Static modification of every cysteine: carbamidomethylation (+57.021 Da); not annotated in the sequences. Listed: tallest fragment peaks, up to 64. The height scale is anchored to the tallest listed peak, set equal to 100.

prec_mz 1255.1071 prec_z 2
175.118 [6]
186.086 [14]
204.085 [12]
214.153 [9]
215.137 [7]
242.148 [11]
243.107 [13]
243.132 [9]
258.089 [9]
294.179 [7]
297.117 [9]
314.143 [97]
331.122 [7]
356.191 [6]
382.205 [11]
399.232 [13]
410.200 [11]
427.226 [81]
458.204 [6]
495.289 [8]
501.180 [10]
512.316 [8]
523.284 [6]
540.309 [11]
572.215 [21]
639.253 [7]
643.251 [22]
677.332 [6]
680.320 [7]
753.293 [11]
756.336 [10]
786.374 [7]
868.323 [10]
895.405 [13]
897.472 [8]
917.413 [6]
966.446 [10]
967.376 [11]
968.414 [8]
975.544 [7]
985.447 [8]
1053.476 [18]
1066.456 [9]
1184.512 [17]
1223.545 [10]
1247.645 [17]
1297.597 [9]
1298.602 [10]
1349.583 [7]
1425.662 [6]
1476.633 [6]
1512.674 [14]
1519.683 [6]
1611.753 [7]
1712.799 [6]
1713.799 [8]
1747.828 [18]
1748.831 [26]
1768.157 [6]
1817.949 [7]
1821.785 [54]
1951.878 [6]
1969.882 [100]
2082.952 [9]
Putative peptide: ANQIIPCTVSQLMSASQADEAFK - 99%
Monoisotopic mass: 2508.1989 Da; Precursor mass error: +0.3 ppm; Bond coverage: 15 of 22; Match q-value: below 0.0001; From protein: Replication protein A2 (RPA2, A0A671WSJ4); Protein positions: 40-62; Species: Sparus aurata; Measured neutral mass: 2508.200 Da; Order not fixed by the main ion series: A1-N2, P6-C7, S16-Q17, A18-A21, F22-K23
Peak annotations:
175.118 [6] (?)
186.086 [14] (b2)
204.085 [12] (?)
214.153 [9] (internal QI-CO)
215.137 [7] (?)
242.148 [11] (internal QI)
243.107 [13] (internal NQ)
243.132 [9] (?)
258.089 [9] (internal PC)
294.179 [7] (y2)
297.117 [9] (b3-NH3)
314.143 [97] (b3)
331.122 [7] (?)
356.191 [6] (internal NQI)
382.205 [11] (?)
399.232 [13] (a4)
410.200 [11] (b4-NH3)
427.226 [81] (b4)
458.204 [6] (internal PCTV)
495.289 [8] (?)
501.180 [10] (?)
512.316 [8] (a5)
523.284 [6] (b5-NH3)
540.309 [11] (b5)
572.215 [21] (?)
639.253 [7] (?)
643.251 [22] (?)
677.332 [6] (?)
680.320 [7] (y6)
753.293 [11] (?)
756.336 [10] (?)
786.374 [7] (?)
868.323 [10] (?)
895.405 [13] (y8)
897.472 [8] (?)
917.413 [6] (?)
966.446 [10] (y9)
967.376 [11] (?)
968.414 [8] (?)
975.544 [7] (?)
985.447 [8] (y18^2)
1053.476 [18] (y10)
1066.456 [9] (?)
1184.512 [17] (y11)
1223.545 [10] (?)
1247.645 [17] (?)
1297.597 [9] (y12)
1298.602 [10] (y12+i)
1349.583 [7] (?)
1425.662 [6] (y13)
1476.633 [6] (?)
1512.674 [14] (y14)
1519.683 [6] (?)
1611.753 [7] (y15)
1712.799 [6] (y16)
1713.799 [8] (y16+i)
1747.828 [18] (?)
1748.831 [26] (?)
1768.157 [6] (?)
1817.949 [7] (?)
1821.785 [54] (?)
1951.878 [6] (y18-H2O)
1969.882 [100] (y18)
2082.952 [9] (y19)

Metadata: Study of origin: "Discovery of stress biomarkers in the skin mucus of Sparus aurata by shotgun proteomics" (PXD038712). The sample is from Sparus aurata. The sample: material: skin mucus; treatment: repeated net-handling. Cleavage enzyme: trypsin. The instrument in this experiment was Q Exactive.